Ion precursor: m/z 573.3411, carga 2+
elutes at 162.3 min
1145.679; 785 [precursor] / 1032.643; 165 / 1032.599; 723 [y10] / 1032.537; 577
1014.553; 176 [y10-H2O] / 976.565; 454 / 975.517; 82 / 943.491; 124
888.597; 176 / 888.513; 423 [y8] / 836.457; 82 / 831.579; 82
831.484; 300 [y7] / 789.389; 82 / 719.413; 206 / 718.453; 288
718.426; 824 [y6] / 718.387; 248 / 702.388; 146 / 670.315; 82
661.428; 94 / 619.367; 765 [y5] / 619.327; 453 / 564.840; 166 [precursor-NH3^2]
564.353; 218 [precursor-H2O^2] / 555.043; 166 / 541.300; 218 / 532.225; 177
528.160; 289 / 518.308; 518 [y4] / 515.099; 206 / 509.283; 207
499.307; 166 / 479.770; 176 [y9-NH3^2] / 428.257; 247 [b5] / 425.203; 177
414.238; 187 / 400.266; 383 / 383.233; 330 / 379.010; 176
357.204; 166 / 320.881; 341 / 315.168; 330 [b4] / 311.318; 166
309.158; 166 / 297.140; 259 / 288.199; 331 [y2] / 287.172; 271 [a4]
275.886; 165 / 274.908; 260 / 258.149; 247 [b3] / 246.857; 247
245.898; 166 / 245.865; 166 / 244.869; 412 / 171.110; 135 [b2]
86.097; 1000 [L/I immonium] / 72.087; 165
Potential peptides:
1) IGSGLVTVMIR	confident
Formula: C50H92N14O14S; Cleavages seen: 8 of 10; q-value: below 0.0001; Protein's organism: Limosilactobacillus reuteri; Measured neutral mass: 1144.668 Da

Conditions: Sample conditions: organism: Lactobacillus reuteri; strain: ATCC 23272; material: cell pellet; time: 60 h growth; medium: MRS broth, anaerobic. The digesting enzyme was trypsin. The mass spectrometer used for acquisition was TripleTOF 5600.